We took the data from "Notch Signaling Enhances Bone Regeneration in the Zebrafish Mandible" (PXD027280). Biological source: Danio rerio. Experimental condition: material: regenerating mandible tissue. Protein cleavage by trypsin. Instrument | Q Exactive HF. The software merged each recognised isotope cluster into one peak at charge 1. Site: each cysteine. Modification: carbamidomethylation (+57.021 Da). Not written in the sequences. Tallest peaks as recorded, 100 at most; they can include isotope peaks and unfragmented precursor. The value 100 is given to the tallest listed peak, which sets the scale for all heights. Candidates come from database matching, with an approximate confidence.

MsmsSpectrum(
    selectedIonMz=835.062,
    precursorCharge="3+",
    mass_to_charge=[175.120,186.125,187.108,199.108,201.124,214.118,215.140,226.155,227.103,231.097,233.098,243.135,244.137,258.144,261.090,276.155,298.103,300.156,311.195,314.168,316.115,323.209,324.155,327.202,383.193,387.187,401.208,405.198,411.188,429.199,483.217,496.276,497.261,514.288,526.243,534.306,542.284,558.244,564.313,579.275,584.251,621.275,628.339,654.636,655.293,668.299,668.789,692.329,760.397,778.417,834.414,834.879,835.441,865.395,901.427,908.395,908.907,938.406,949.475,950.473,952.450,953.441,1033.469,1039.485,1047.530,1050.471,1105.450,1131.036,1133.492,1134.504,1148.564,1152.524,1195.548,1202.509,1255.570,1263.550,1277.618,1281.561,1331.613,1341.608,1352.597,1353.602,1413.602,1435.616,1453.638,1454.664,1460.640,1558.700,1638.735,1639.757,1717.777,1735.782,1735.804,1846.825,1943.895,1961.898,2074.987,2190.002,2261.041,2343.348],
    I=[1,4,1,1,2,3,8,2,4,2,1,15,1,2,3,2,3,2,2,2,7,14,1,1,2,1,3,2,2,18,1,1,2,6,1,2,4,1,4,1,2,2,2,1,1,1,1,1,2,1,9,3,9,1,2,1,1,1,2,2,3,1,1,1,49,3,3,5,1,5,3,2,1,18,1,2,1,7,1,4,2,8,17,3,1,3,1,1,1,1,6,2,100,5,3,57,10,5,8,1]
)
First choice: IEADLPEPPKPNPPEEETDEEK
Est. probability: 99%
Other contenders: n/a
PTMs: none | Calculated monoisotopic mass: 2502.1650 Da | Share of listed intensity explained: 65% | Bonds covered: 13 of 21 | Precursor neutral mass: 2502.164 Da
Annotation:
199.108	int(PE-CO)
215.140	a2
226.155	int(PK)
227.103	int(PE)
231.097	int(ET)
243.135	b2
244.137	b2 isotope
258.144	y2-H2O
276.155	y2
298.103	int(EAD-H2O)
300.156	int(ADL)
314.168	b3
316.115	int(EAD)
323.209	int(PPK)
324.155	int(PEP)
387.187	y3-H2O
405.198	y3
411.188	b4-H2O
429.199	b4
514.288	a5
534.306	int(PPKPN)
542.284	b5
621.275	y5
1105.450	y9
1131.036	y20^2+
1195.548	y21^2+
1202.509	y10
1413.602	y12
1638.735	y14
1717.777	y15-H2O
1735.804	y15
1846.825	y16-H2O
1943.895	y17-H2O
1961.898	y17
2074.987	y18
2190.002	y19
2261.041	y20